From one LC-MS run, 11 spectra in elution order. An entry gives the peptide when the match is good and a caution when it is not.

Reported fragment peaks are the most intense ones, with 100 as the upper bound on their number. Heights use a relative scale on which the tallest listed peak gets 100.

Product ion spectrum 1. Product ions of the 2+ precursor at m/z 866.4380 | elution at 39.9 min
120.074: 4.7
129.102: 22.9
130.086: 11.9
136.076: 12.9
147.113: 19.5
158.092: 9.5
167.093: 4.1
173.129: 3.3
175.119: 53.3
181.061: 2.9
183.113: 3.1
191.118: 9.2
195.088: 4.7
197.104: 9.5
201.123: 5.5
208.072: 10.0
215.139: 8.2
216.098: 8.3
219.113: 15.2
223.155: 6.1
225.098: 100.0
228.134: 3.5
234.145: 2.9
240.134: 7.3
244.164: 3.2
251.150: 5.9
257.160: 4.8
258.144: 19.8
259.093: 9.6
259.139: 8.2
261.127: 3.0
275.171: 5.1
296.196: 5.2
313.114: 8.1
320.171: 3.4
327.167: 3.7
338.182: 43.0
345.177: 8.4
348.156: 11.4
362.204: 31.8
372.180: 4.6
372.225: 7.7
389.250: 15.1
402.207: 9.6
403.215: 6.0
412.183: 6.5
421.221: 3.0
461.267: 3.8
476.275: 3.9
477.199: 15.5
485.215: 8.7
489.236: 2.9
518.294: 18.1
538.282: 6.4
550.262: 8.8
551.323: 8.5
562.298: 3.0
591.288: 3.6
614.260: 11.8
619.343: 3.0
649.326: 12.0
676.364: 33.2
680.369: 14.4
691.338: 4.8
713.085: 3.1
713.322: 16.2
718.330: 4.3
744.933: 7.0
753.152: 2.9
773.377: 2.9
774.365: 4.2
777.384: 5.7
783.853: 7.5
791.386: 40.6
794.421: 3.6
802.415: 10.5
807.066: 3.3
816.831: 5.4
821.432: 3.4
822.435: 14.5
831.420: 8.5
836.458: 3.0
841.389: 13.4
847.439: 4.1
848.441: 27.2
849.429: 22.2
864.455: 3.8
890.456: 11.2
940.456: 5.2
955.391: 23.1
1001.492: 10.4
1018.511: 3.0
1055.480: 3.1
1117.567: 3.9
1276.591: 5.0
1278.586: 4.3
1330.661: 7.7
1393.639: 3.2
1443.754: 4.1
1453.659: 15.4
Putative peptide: SHIM[Oxidation]EVQVN[Deamidated]GGTVSQK picked at isotope +1 (strong)
Modified residues: oxidation on M4 and deamidation on N9
Theoretical neutral mass: 1729.8305 Da
Source protein: Putative 60s ribosomal protein L3 (A0A3Q0KFH7)
Organism: Schistosoma mansoni
Fragment ions: 129.102 (y1-H2O) | 130.086 (y1-NH3) | 147.113 (y1) | 173.129 (internal TV-CO) | 183.113 (internal TV-H2O) | 197.104 (a2) | 201.123 (internal TV) | 216.098 (internal SQ) | 223.155 (internal HI-CO) | 225.098 (b2) | 228.134 (internal VQ) | 251.150 (internal HI) | 257.160 (y2-H2O) | 258.144 (y2-NH3) | 261.127 (internal IM[Oxidation]) | 275.171 (y2) | 320.171 (b3-H2O) | 338.182 (b3) | 345.177 (y3-NH3) | 362.204 (y3) | 421.221 (b4-CH4SO) | 461.267 (y4) | 485.215 (b4) | 489.236 (internal IM[Oxidation]EV) | 550.262 (b5-CH4SO) | 614.260 (b5) | 619.343 (y6) | 649.326 (b6-CH4SO) | 676.364 (y7) | 713.322 (b6) | 773.377 (y8-H2O) | 774.365 (y8-NH3) | 777.384 (b7-CH4SO) | 783.853 (b15-H2O++) | 791.386 (y8) | 841.389 (b7) | 890.456 (y9) | 940.456 (b8) | 1001.492 (y10-NH3) | 1018.511 (y10) | 1055.480 (b9) | 1117.567 (y11) | 1393.639 (y13)

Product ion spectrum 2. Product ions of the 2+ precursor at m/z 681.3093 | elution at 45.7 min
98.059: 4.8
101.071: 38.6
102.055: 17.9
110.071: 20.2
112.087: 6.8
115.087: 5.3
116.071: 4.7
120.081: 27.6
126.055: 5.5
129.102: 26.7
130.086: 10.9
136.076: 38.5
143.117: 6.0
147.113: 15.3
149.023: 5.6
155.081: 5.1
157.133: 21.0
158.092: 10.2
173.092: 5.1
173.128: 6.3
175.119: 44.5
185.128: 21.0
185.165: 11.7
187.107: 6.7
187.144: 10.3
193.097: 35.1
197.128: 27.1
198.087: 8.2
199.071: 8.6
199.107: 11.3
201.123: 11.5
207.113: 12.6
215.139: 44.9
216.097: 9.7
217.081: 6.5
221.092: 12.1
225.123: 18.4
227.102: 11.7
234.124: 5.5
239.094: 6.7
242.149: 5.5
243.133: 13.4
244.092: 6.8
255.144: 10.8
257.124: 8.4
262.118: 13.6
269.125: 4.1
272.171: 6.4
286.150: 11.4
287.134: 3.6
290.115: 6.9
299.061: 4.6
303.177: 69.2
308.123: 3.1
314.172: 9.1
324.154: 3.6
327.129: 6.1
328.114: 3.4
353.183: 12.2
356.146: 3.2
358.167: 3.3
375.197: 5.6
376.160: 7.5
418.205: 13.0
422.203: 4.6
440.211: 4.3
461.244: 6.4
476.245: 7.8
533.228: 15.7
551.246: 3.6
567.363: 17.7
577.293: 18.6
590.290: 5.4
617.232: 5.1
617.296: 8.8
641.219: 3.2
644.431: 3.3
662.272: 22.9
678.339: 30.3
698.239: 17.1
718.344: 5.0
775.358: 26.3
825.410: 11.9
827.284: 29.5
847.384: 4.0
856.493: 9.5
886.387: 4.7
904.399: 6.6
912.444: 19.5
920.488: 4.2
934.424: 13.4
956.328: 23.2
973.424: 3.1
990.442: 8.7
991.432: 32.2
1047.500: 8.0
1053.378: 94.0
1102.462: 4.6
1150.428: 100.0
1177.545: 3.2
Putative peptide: ELQSQ[Deamidated]LEDDQR (very strong)
Modified residues: deamidation on Q5
Theoretical neutral mass: 1360.6107 Da
Mass error: -4.8 ppm
Fragment ions: 101.071 (imm. Q) | 102.055 (a1) | 112.087 (imm. R-NH3) | 158.092 (y1-NH3) | 175.119 (y1) | 215.139 (a2) | 225.123 (b2-H2O) | 243.133 (b2) | 286.150 (y2-NH3) | 303.177 (y2) | 353.183 (b3-H2O) | 418.205 (y3) | 440.211 (b4-H2O) | 533.228 (y4) | 551.246 (y9-H2O++) | 662.272 (y5) | 775.358 (y6) | 886.387 (y7-H2O) | 904.399 (y7) | 973.424 (y8-H2O) | 991.432 (y8) | 1102.462 (y9-NH3)

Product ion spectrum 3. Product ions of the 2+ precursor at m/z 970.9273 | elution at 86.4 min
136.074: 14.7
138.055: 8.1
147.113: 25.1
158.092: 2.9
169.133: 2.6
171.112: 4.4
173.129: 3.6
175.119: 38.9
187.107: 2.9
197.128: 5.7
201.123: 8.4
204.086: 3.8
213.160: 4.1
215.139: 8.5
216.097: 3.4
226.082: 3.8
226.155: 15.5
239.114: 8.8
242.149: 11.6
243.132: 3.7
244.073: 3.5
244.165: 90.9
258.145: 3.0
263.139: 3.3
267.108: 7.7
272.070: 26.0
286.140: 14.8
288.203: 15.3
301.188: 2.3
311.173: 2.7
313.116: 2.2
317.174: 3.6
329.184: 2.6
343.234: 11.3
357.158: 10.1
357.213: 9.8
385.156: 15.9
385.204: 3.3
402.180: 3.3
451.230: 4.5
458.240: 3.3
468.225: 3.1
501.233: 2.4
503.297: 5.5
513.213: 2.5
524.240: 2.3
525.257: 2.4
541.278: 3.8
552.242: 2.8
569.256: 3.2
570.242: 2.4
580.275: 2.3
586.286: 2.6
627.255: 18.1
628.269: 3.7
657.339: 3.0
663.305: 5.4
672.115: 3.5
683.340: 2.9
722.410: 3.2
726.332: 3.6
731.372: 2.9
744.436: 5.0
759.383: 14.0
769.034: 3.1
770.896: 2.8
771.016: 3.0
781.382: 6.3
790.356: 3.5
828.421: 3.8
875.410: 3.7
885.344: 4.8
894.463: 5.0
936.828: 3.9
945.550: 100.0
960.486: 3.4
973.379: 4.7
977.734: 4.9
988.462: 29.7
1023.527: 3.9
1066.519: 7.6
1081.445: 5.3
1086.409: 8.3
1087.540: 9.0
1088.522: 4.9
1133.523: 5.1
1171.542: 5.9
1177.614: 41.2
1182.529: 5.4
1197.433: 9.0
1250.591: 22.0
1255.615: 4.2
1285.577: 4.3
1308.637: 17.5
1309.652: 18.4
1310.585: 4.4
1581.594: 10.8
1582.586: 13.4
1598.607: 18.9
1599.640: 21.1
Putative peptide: C[Carbamidomethyl]Q[Ammonia-loss]LQNSEEHTC[Carbamidomethyl]LDVPK (weak); alternatively C[Carbamidomethyl]QLQN[Ammonia-loss]SEEHTC[Carbamidomethyl]LDVPK (very weak); alternatively C[Carbamidomethyl]QLQ[Ammonia-loss]NSEEHTC[Carbamidomethyl]LDVPK (very weak)
The fragments leave the site open.
Fragment ions for the leading candidate: 147.113 (y1) | 226.155 (y2-H2O) | 244.073 (a2) | 244.165 (y2) | 272.070 (b2) | 343.234 (y3) | 357.158 (a3) | 385.156 (b3) | 513.213 (b4) | 627.255 (b5) | 731.372 (y6) | 1581.594 (b13-NH3) | 1582.586 (b13-NH3 13C) | 1598.607 (b13)

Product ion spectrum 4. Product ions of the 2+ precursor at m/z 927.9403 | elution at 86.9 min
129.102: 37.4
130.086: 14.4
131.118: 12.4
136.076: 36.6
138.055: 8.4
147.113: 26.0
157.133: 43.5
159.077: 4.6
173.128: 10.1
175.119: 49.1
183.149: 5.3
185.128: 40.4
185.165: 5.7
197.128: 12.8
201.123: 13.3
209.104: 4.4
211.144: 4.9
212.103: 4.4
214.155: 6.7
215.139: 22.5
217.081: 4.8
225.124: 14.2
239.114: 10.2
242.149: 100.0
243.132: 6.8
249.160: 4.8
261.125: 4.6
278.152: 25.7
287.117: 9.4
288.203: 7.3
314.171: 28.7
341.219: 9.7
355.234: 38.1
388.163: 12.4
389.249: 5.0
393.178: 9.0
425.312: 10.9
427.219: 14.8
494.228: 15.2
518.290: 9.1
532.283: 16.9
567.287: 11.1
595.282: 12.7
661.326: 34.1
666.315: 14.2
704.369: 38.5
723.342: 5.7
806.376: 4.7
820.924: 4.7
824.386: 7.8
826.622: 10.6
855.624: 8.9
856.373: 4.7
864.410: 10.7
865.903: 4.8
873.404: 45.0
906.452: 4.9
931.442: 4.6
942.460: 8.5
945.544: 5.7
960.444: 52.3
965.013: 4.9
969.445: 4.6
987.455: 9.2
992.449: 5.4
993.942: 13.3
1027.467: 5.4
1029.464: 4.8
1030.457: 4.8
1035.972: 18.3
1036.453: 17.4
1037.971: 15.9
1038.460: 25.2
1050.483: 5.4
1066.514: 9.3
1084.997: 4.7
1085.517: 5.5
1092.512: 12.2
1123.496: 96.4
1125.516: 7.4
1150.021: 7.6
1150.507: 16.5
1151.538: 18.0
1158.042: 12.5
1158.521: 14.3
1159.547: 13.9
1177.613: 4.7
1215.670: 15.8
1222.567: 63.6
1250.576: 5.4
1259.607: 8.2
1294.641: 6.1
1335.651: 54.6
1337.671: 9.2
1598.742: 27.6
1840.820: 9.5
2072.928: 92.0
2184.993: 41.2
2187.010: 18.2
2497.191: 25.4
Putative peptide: GLTGEHAGTYYPLTDMK picked at isotope +1 (strong)
Modified residues: none
Theoretical neutral mass: 1852.8665 Da
Fragment ions: 129.102 (y1-H2O) | 130.086 (y1-NH3) | 136.076 (imm. Y) | 147.113 (y1) | 261.125 (y2-NH3) | 278.152 (y2) | 393.178 (y3) | 494.228 (y4) | 567.287 (a6) | 595.282 (b6) | 666.315 (b7) | 704.369 (y6) | 723.342 (b8) | 806.376 (b9-H2O) | 824.386 (b9) | 969.445 (b10-H2O) | 987.455 (b10) | 1150.507 (b11) | 1259.607 (y11)

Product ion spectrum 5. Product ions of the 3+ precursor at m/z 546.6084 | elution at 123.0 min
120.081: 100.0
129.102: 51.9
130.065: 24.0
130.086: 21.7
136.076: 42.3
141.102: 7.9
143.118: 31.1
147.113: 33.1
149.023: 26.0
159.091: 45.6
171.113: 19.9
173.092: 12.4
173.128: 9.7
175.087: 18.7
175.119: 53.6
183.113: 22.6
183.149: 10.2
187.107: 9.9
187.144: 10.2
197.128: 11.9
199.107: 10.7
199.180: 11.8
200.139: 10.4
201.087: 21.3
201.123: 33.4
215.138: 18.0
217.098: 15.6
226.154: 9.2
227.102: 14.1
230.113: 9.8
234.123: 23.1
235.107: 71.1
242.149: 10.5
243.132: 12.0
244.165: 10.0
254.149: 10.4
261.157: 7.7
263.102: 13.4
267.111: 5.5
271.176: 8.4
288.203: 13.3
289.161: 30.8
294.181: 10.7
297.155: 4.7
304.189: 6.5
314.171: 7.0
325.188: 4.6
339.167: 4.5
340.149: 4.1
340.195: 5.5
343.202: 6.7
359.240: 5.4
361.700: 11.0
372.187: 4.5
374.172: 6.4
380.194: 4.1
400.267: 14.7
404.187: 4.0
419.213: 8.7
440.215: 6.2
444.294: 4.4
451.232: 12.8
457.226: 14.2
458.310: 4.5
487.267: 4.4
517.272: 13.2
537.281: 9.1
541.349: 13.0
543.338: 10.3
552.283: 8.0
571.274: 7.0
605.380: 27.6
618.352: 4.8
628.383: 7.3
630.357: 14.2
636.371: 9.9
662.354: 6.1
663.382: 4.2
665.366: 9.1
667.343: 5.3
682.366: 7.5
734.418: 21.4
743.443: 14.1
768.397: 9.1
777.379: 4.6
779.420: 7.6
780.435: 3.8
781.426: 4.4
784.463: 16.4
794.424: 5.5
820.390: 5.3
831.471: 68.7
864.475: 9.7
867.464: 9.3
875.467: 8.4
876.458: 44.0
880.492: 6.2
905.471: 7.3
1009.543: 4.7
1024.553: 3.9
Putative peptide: DFAELWPNKFQ[Deamidated]NK (very weak); alternatively DFAELWPN[Deamidated]KFQNK (very weak); alternatively DFAELWPNKFQNK picked at isotope +1 (very weak); alternatively DFAELWPNKFQN[Deamidated]K (very weak)
A deamidated peptide is hard to tell from a heavier isotope of the unmodified one.
Fragment ions for the leading candidate: 120.081 (imm. F) | 129.102 (y1-H2O) | 130.086 (y1-NH3) | 147.113 (y1) | 159.091 (imm. W) | 235.107 (a2) | 261.157 (y2) | 263.102 (b2) | 314.171 (internal AEL) | 340.195 (internal PNK) | 372.187 (y3-H2O) | 487.267 (internal PNKF) | 665.366 (y5) | 876.458 (y7)

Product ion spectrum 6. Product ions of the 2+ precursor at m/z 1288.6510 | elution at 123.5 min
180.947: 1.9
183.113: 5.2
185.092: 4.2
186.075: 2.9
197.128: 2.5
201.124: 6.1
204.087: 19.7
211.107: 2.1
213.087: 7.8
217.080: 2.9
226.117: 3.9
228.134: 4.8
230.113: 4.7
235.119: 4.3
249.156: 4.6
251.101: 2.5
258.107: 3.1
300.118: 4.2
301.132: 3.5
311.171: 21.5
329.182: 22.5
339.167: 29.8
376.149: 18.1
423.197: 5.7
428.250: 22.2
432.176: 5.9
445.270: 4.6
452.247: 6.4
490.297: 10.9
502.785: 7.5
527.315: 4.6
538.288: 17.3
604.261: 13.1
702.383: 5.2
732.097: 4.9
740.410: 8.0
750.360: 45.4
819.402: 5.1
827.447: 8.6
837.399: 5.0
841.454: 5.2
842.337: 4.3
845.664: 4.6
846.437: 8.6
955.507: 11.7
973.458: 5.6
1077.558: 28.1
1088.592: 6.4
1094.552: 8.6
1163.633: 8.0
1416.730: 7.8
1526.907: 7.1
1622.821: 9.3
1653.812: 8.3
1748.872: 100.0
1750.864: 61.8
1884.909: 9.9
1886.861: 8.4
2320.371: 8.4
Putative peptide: VTQVVYHPSEELVFTGSPDTTLR picked at isotope +1 (strong)
Modified residues: none
Theoretical neutral mass: 2574.2966 Da
Source protein: Pre-mRNA-processing factor 19 (A0A5K4F9L9)
Organism: Schistosoma mansoni
Fragment ions: 183.113 (b2-H2O) | 201.124 (b2) | 300.118 (internal SPD) | 311.171 (b3-H2O) | 329.182 (b3) | 428.250 (b4) | 490.297 (y4) | 527.315 (b5) | 702.383 (y6) | 827.447 (b7) | 846.437 (y8) | 1094.552 (y10) | 1748.872 (y16)

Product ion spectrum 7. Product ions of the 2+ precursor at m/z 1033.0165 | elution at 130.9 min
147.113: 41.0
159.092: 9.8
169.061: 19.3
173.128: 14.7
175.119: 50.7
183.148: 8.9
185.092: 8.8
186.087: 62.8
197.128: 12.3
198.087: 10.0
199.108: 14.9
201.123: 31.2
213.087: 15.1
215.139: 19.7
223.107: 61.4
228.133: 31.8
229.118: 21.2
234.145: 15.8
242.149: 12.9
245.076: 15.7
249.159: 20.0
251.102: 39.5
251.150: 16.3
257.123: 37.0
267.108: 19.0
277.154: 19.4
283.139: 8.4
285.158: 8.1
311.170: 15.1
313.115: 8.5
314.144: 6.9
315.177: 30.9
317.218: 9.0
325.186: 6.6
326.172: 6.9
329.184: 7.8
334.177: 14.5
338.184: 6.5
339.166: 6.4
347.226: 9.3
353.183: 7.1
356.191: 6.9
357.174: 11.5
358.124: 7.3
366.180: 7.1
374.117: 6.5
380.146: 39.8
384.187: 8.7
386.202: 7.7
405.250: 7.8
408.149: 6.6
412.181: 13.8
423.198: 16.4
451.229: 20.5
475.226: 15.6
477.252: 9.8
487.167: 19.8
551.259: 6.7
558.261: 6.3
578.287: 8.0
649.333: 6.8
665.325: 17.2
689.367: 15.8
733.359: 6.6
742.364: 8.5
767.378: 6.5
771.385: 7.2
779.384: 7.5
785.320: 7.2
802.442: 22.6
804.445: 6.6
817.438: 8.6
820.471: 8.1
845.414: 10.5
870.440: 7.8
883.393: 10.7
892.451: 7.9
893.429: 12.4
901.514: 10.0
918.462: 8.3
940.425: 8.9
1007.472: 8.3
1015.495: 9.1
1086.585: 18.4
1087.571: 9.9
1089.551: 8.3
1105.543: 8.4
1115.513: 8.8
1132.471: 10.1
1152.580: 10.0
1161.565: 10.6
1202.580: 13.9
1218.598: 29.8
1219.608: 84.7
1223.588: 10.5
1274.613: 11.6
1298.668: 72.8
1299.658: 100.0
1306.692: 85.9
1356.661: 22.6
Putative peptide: LYGVQFHPEVDLSTC[Carbamidomethyl]GLK picked at isotope +2 (moderate)
Fragment ions: 147.113 (y1) | 249.159 (a2) | 277.154 (b2) | 317.218 (y3) | 334.177 (b3) | 477.252 (y4) | 578.287 (y5) | 665.325 (y6) | 817.438 (a7) | 845.414 (b7) | 893.429 (y8) | 1152.580 (b10-H2O) | 1218.598 (y11) | 1219.608 (y11 13C)

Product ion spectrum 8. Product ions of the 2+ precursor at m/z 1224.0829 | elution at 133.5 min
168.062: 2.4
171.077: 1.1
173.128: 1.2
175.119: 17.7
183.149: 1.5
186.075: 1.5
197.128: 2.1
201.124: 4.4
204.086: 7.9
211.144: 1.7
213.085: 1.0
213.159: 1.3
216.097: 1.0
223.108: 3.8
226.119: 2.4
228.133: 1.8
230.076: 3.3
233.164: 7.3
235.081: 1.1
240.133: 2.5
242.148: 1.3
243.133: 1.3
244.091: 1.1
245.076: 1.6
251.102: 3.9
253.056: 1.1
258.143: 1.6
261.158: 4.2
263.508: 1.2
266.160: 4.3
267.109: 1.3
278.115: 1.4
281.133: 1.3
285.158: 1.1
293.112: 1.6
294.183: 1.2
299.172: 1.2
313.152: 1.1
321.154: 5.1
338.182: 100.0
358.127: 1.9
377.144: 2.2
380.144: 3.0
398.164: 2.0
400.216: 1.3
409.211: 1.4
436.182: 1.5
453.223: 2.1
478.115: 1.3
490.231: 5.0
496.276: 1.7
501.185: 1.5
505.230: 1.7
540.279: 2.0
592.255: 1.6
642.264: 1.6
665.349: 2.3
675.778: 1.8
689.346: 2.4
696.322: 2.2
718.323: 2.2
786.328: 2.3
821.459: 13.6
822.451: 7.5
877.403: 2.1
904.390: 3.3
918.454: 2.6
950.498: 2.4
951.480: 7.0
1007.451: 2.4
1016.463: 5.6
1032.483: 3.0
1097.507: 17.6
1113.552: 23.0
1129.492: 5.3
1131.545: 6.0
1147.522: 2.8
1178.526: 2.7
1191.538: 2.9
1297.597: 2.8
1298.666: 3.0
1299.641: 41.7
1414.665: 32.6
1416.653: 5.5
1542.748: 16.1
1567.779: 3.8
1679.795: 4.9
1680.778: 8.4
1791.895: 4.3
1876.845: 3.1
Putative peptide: LFNDYNHKDWYEGVVIDYR picked at isotope +1 (very strong)
Modified residues: none
Theoretical neutral mass: 2445.1390 Da
Fragment ions: 175.119 (y1) | 213.159 (internal VI) | 230.076 (internal ND) | 233.164 (a2) | 261.158 (b2) | 266.160 (internal HK) | 278.115 (internal YN) | 293.112 (internal YE) | 321.154 (y2-NH3) | 338.182 (y2) | 377.144 (internal FND) | 436.182 (y3-NH3) | 490.231 (b4) | 665.349 (y5) | 821.459 (y7) | 904.390 (b7) | 950.498 (y8) | 1032.483 (b8) | 1113.552 (y9) | 1129.492 (b9-H2O) | 1147.522 (b9) | 1299.641 (y10) | 1414.665 (y11) | 1542.748 (y12) | 1679.795 (y13)

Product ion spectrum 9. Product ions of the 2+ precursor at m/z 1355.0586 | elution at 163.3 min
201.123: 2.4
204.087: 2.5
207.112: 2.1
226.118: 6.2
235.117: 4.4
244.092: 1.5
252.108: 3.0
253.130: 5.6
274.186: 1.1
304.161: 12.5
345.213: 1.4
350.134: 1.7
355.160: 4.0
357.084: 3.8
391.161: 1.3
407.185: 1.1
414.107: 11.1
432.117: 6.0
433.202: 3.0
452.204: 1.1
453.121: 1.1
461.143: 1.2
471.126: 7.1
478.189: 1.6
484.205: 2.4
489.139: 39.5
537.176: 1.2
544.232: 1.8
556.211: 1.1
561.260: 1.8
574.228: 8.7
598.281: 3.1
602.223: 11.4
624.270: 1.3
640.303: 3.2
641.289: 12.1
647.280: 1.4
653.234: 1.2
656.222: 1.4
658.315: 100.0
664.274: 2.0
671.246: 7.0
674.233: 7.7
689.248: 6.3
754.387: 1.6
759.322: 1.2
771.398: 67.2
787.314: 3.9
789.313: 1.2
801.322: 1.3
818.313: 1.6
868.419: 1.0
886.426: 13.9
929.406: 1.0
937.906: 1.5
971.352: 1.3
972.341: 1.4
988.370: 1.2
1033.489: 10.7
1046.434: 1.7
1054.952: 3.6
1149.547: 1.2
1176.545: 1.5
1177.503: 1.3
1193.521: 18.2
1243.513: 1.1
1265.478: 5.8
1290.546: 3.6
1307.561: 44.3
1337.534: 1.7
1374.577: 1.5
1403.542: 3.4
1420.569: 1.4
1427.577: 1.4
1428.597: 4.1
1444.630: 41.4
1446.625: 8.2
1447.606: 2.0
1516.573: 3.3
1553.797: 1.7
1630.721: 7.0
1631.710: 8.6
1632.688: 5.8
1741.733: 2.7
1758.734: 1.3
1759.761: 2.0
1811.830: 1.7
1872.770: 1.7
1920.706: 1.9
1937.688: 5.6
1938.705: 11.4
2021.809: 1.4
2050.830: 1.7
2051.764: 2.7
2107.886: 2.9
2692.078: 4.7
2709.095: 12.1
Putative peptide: C[Pyro-carbamidomethyl]SGSGGISFDQWHNC[Carbamidomethyl]FDIPQEER (moderate)
Fragment ions: 201.123 (internal IS) | 226.118 (internal PQ) | 244.092 (internal DQ) | 252.108 (internal HN) | 304.161 (y2) | 350.134 (internal SFD) | 355.160 (internal PQE) | 357.084 (b4-H2O) | 391.161 (internal FDQ) | 414.107 (b5-H2O) | 432.117 (b5) | 433.202 (y3) | 452.204 (internal QWH) | 461.143 (a6) | 471.126 (b6-H2O) | 478.189 (internal SFDQ) | 484.205 (internal PQEE) | 489.139 (b6) | 537.176 (internal NC[Carbamidomethyl]FD) | 544.232 (y4-NH3) | 561.260 (y4) | 574.228 (a7) | 602.223 (b7) | 640.303 (y5-H2O) | 641.289 (y5-NH3) | 658.315 (y5) | 671.246 (b8-H2O) | 689.248 (b8) | 771.398 (y6) | 818.313 (b9-H2O) | 868.419 (y7-H2O) | 886.426 (y7) | 1033.489 (y8) | 1193.521 (y9) | 1265.478 (b12) | 1290.546 (y10-NH3) | 1307.561 (y10) | 1427.577 (y11-NH3) | 1444.630 (y11) | 1516.573 (b14) | 1630.721 (y12) | 1741.733 (y13-NH3) | 1758.734 (y13) | 1920.706 (b17-H2O) | 1938.705 (b17) | 2051.764 (b18) | 2107.886 (y16) | 2709.095 (precursor)

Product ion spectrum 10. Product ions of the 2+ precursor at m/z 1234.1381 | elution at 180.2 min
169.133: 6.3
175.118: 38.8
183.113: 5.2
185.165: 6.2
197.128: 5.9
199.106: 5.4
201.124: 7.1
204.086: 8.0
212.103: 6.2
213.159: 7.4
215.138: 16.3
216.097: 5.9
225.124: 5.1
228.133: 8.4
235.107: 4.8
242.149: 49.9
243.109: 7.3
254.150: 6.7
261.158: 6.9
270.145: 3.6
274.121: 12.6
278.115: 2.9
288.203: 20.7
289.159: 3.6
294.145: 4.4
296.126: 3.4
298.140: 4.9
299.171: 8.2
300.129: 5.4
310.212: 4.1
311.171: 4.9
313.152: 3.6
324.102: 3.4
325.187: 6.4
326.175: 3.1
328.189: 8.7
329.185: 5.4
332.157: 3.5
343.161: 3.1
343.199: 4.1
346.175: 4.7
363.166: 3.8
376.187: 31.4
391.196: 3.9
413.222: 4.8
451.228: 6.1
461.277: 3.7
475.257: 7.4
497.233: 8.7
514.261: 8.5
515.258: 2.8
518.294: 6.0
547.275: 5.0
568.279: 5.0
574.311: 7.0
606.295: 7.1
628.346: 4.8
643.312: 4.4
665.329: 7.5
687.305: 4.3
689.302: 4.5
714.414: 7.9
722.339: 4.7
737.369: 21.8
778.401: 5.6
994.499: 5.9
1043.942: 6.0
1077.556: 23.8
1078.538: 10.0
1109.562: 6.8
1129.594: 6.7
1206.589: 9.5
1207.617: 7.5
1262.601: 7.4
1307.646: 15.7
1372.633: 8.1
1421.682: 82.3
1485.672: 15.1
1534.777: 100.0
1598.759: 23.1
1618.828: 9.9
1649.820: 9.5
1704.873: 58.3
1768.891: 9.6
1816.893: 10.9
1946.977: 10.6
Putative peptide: IQLTNQGIINTEFSEIM[Oxidation]TELR picked at isotope +1 (strong); alternatively IQLTN[Deamidated]QGIINTEFSEIM[Oxidation]TELR (very weak)
A deamidated peptide is hard to tell from a heavier isotope of the unmodified one.
Modified residues: oxidation on M17
Theoretical neutral mass: 2465.2472 Da
Fragment ions for the leading candidate: 175.118 (y1) | 225.124 (b2-NH3) | 242.149 (b2) | 288.203 (y2) | 518.294 (y4) | 665.329 (y5) | 714.414 (y6-CH4SO) | 778.401 (y6) | 994.499 (y8) | 1077.556 (y9-CH4SO) | 1307.646 (y11-CH4SO) | 1421.682 (y12-CH4SO) | 1485.672 (y12) | 1534.777 (y13-CH4SO) | 1598.759 (y13) | 1704.873 (y15-CH4SO) | 1768.891 (y15) | 1946.977 (y17-CH4SO)

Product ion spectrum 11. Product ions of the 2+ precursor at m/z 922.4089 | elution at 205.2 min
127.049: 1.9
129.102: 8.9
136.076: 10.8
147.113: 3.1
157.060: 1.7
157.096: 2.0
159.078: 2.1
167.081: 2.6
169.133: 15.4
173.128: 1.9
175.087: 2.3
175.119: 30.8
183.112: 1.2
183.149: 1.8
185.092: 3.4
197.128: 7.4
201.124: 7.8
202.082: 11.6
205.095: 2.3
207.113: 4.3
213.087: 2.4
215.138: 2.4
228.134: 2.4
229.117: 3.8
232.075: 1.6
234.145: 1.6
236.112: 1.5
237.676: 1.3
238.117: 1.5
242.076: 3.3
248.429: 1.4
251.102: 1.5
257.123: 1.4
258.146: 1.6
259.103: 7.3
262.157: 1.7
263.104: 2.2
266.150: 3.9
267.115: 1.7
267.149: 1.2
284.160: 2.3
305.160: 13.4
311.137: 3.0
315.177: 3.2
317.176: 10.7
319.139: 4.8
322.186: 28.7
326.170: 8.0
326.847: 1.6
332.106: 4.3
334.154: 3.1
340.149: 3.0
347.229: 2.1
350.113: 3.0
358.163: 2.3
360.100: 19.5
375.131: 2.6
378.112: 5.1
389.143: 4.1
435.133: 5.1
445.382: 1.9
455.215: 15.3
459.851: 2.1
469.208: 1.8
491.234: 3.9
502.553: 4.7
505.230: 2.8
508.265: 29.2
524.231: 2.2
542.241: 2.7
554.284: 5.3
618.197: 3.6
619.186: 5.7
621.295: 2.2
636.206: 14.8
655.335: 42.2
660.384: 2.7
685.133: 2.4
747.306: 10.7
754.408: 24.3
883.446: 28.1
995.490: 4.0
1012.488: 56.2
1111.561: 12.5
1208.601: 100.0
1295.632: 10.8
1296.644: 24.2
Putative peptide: C[Pyro-carbamidomethyl]SFGNSPVEEVFWFR (moderate)
Fragment ions: 157.096 (internal SP-CO) | 167.081 (internal SP-H2O) | 169.133 (internal PV-CO) | 175.119 (y1) | 185.092 (internal SP) | 197.128 (internal PV) | 201.124 (internal VE-CO) | 202.082 (internal NS) | 205.095 (internal FG) | 229.117 (internal VE) | 259.103 (internal GNS) | 266.150 (internal SPV-H2O) | 284.160 (internal SPV) | 305.160 (y2-NH3) | 319.139 (internal FGN) | 322.186 (y2) | 326.170 (internal PVE) | 334.154 (internal FW) | 340.149 (internal VEE-H2O) | 350.113 (a3) | 358.163 (internal VEE) | 360.100 (b3-H2O) | 378.112 (b3) | 435.133 (b4) | 455.215 (internal PVEE) | 491.234 (y3-NH3) | 505.230 (internal EEVF) | 508.265 (y3) | 554.284 (internal PVEEV) | 618.197 (b6-H2O) | 619.186 (b6-NH3) | 636.206 (b6) | 655.335 (y4) | 754.408 (y5) | 883.446 (y6) | 1012.488 (y7) | 1111.561 (y8) | 1208.601 (y9) | 1295.632 (y10)

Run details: Species sampled: Schistosoma mansoni. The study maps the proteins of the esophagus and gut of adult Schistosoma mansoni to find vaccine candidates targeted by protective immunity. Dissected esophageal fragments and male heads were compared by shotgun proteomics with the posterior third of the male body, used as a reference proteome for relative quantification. Conditions of this sample: material: male posterior third (back end); time: adult, 45 days after mouse infection; sex: male. The peptides result from digestion with trypsin.